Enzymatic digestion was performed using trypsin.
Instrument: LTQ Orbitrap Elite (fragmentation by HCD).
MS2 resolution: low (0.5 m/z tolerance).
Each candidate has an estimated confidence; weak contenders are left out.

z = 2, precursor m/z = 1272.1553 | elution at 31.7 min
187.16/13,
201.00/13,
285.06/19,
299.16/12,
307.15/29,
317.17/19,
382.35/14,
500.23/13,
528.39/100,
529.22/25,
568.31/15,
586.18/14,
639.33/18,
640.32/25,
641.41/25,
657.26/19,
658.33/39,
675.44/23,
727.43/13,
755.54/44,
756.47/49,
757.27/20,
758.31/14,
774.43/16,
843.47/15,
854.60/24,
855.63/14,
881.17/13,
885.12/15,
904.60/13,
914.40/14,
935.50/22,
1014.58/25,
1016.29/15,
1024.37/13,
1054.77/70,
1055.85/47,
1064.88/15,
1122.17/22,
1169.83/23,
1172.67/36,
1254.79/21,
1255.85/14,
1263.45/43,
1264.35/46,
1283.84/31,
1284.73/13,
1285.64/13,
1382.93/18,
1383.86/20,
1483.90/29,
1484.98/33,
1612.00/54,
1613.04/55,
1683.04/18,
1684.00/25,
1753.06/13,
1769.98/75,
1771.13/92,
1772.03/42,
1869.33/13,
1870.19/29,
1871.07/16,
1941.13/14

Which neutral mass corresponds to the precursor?
Result 2542.296 Da; calc: (m/z − 1.00728) × 2.

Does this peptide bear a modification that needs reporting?
Negative.

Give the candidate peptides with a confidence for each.
AETNTSAVSAGATVNDSIVNLPQRK (confidence 99%)

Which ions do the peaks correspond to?
y4 528.39; y6 +NL 755.54; y7 +V 854.60; y9 +SI 1054.77; y10 +D 1169.83; y11 +N 1283.84; y12 +V 1382.93; y13 +T 1483.90; y15 +GA 1612.00; y16 +A 1683.04; y17 +S 1769.98; y21++ 1064.88; b7 675.44; b8 +V 774.43; y17-NH3 1753.06; b5-NH3 500.23; b6-H2O 586.18; b7-H2O 657.26; b7-NH3 658.33; b8-H2O 756.47; b9-H2O 843.47; b10-H2O 914.40; a10 904.60; prec-H2O++ 1263.45; y4 isotope 529.22; y7 isotope 855.63; y9 isotope 1055.85; y11 isotope 1284.73; y12 isotope 1383.86; y13 isotope 1484.98; y15 isotope 1613.04; y17 isotope 1771.13

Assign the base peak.
Ion: y4. m/z: 528.39. Corresponds to the last 4 residues (PQRK), charge 1+.

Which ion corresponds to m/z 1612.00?
The ion y15 accounts for m/z 1612.00: the last 15 residues (GATVNDSIVNLPQRK), charge 1+.

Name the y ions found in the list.
y4, y6, y7, y9, y10, y11, y12, y13, y15, y16, y17 and y21.